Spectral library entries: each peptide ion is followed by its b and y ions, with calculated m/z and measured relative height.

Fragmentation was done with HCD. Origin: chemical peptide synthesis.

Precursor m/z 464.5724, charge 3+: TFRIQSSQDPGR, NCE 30
mz 165.100 intens 7 = y3(2+)
mz 175.119 intens 9 = y1
mz 232.140 intens 3 = y2
mz 249.123 intens 2 = b2
mz 323.687 intens 3 = b5(2+)
mz 329.193 intens 100 = y3
mz 367.203 intens 2 = b6(2+)
mz 405.224 intens 7 = b3
mz 444.220 intens 12 = y4
mz 518.309 intens 6 = b4
mz 572.279 intens 19 = y5
mz 645.831 intens 7 = y11(2+)
mz 646.367 intens 14 = b5
mz 659.311 intens 6 = y6
mz 733.399 intens 6 = b6
mz 746.343 intens 8 = y7
mz 820.431 intens 6 = b7
mz 948.490 intens 1 = b8
mz 1063.517 intens 2 = b9

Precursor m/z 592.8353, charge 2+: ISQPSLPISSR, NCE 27
mz 201.123 intens 2 = b2
mz 280.164 intens 3 = y5(2+)
mz 329.182 intens 3 = b3
mz 349.183 intens 3 = y3
mz 428.748 intens 18 = y8(2+)
mz 492.777 intens 5 = y9(2+)
mz 536.293 intens 1 = y10(2+)
mz 559.320 intens 25 = y5
mz 626.351 intens 2 = b6
mz 672.404 intens 3 = y6
mz 759.436 intens 5 = y7
mz 856.489 intens 100 = y8
mz 984.547 intens 3 = y9
mz 1071.579 intens 3 = y10

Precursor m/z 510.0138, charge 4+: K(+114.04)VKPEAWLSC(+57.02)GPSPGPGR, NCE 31
mz 165.100 intens 2 = y3(2+)
mz 175.119 intens 4 = y1
mz 232.140 intens 1 = y2
mz 242.137 intens 31 = y5(2+)
mz 285.653 intens 1 = y6(2+)
mz 329.193 intens 15 = y3
mz 334.180 intens 4 = y7(2+)
mz 362.690 intens 1 = y8(2+)
mz 384.224 intens 5 = b6(2+)
mz 386.215 intens 26 = y4
mz 442.706 intens 2 = y9(2+)
mz 470.309 intens 11 = b3
mz 483.267 intens 100 = y5
mz 486.222 intens 3 = y10(2+)
mz 542.764 intens 2 = y11(2+)
mz 570.299 intens 15 = y6
mz 577.322 intens 2 = b9(2+)
mz 667.352 intens 13 = y7
mz 685.848 intens 10 = b11(2+)
mz 696.404 intens 6 = b5
mz 724.374 intens 14 = y8
mz 767.441 intens 19 = b6
mz 884.404 intens 3 = y9
mz 953.520 intens 12 = b7
mz 971.436 intens 5 = y10
mz 1066.604 intens 5 = b8
mz 1153.636 intens 2 = b9

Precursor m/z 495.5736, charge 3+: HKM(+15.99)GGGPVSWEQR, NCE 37
mz 175.119 intens 16 = y1
mz 266.161 intens 6 = b2
mz 292.634 intens 5 = b6(2+)
mz 303.178 intens 37 = y2
mz 341.160 intens 27 = b7(2+)
mz 390.695 intens 2 = b8(2+)
mz 413.197 intens 1 = b3
mz 432.220 intens 28 = y3
mz 434.211 intens 2 = b9(2+)
mz 451.230 intens 2 = y7(2+)
mz 470.218 intens 1 = b4
mz 508.251 intens 1 = y9(2+)
mz 527.240 intens 2 = b5
mz 584.261 intens 26 = b6
mz 618.299 intens 33 = y4
mz 705.331 intens 100 = y5
mz 780.382 intens 2 = b8
mz 804.400 intens 19 = y6
mz 901.453 intens 3 = y7

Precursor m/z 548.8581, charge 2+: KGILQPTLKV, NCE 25
mz 118.086 intens 4 = y1
mz 186.124 intens 2 = b2
mz 246.181 intens 35 = y2
mz 299.208 intens 8 = b3
mz 359.265 intens 4 = y3
mz 369.729 intens 4 = b7(2+)
mz 412.292 intens 13 = b4
mz 490.319 intens 12 = b9(2+)
mz 540.350 intens 83 = b5
mz 557.366 intens 26 = y5
mz 685.424 intens 6 = y6
mz 738.451 intens 16 = b7
mz 798.508 intens 9 = y7
mz 851.535 intens 100 = b8
mz 968.614 intens 27 = y9
mz 979.630 intens 3 = b9

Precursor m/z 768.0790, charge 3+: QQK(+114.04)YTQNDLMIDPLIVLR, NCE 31
mz 175.119 intens 6 = y1
mz 257.124 intens 4 = b2
mz 288.203 intens 2 = y2
mz 355.750 intens 11 = y6(2+)
mz 387.271 intens 7 = y3
mz 413.263 intens 1 = y7(2+)
mz 499.262 intens 3 = b3
mz 500.355 intens 7 = y4
mz 560.755 intens 9 = b8(2+)
mz 613.440 intens 4 = y5
mz 617.297 intens 6 = b9(2+)
mz 662.326 intens 2 = b4
mz 710.492 intens 100 = y6
mz 763.373 intens 1 = b5
mz 825.519 intens 43 = y7
mz 891.432 intens 1 = b6
mz 938.603 intens 38 = y8
mz 1069.644 intens 31 = y9
mz 1120.502 intens 1 = b8
mz 1182.728 intens 6 = y10
mz 1233.586 intens 2 = b9
mz 1297.755 intens 2 = y11
mz 1411.798 intens 1 = y12

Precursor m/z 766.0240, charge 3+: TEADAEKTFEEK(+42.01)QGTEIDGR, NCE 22
mz 231.098 intens 32 = b2
mz 232.140 intens 8 = y2
mz 302.135 intens 9 = b3
mz 347.167 intens 7 = y3
mz 417.162 intens 4 = b4
mz 438.215 intens 11 = y8(2+)
mz 460.251 intens 10 = y4
mz 523.267 intens 10 = y9(2+)
mz 561.751 intens 1 = b10(2+)
mz 587.789 intens 7 = y10(2+)
mz 589.294 intens 14 = y5
mz 617.241 intens 3 = b6
mz 652.310 intens 2 = y11(2+)
mz 690.342 intens 13 = y6
mz 711.325 intens 25 = b12(2+)
mz 725.844 intens 2 = y12(2+)
mz 745.336 intens 3 = b7
mz 747.363 intens 63 = y7
mz 775.354 intens 32 = b13(2+)
mz 803.865 intens 7 = b14(2+)
mz 840.415 intens 12 = y14(2+)
mz 846.384 intens 2 = b8
mz 854.389 intens 5 = b15(2+)
mz 875.422 intens 28 = y8
mz 904.937 intens 10 = y15(2+)
mz 918.910 intens 9 = b16(2+)
mz 940.455 intens 17 = y16(2+)
mz 975.452 intens 2 = b17(2+)
mz 993.452 intens 3 = b9
mz 997.969 intens 25 = y17(2+)
mz 1033.487 intens 100 = y18(2+)
mz 1122.495 intens 10 = b10
mz 1251.538 intens 10 = b11
mz 1421.643 intens 8 = b12

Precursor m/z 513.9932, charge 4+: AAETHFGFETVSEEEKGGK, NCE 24
mz 143.081 intens 34 = b2
mz 147.113 intens 7 = y1
mz 261.156 intens 2 = y3
mz 272.124 intens 2 = b3
mz 357.664 intens 2 = b7(2+)
mz 388.693 intens 3 = y7(2+)
mz 431.198 intens 3 = b8(2+)
mz 432.209 intens 21 = y8(2+)
mz 447.217 intens 3 = y12(3+)
mz 481.743 intens 9 = y9(2+)
mz 495.719 intens 5 = b9(2+)
mz 510.231 intens 2 = b5
mz 515.247 intens 2 = y14(3+)
mz 518.293 intens 3 = y5
mz 532.267 intens 19 = y10(2+)
mz 546.243 intens 2 = b10(2+)
mz 560.934 intens 11 = y15(3+)
mz 594.616 intens 23 = y16(3+)
mz 596.788 intens 8 = y11(2+)
mz 637.630 intens 100 = y17(3+)
mz 647.336 intens 8 = y6
mz 661.309 intens 71 = y18(3+)
mz 670.322 intens 4 = y12(2+)
mz 698.833 intens 12 = y13(2+)
mz 714.321 intens 2 = b7
mz 772.367 intens 8 = y14(2+)
mz 776.378 intens 5 = y7
mz 840.897 intens 4 = y15(2+)
mz 861.389 intens 4 = b8
mz 863.411 intens 19 = y8
mz 891.421 intens 2 = y16(2+)
mz 962.479 intens 2 = y9

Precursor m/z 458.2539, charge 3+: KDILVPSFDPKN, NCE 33
mz 133.061 intens 9 = y1
mz 244.129 intens 26 = b2
mz 261.156 intens 11 = y2
mz 357.213 intens 25 = b3
mz 358.208 intens 100 = y3
mz 402.698 intens 13 = y7(2+)
mz 470.297 intens 46 = b4
mz 473.235 intens 5 = y4
mz 569.366 intens 33 = b5
mz 620.304 intens 5 = y5
mz 707.336 intens 9 = y6
mz 753.451 intens 2 = b7
mz 804.389 intens 11 = y7

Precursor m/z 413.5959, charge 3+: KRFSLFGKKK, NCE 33
mz 147.113 intens 65 = y1
mz 216.640 intens 3 = b3(2+)
mz 230.666 intens 7 = y4(2+)
mz 260.156 intens 7 = b4(2+)
mz 275.208 intens 55 = y2
mz 304.200 intens 24 = y5(2+)
mz 316.698 intens 10 = b5(2+)
mz 403.303 intens 10 = y3
mz 432.272 intens 7 = b3
mz 460.324 intens 100 = y4
mz 482.790 intens 10 = b8(2+)
mz 519.304 intens 34 = b4
mz 546.837 intens 3 = b9(2+)
mz 555.843 intens 38 = y9(2+)
mz 607.393 intens 83 = y5
mz 632.388 intens 52 = b5
mz 720.477 intens 7 = y6
mz 779.456 intens 14 = b6
mz 836.478 intens 21 = b7
mz 964.573 intens 21 = b8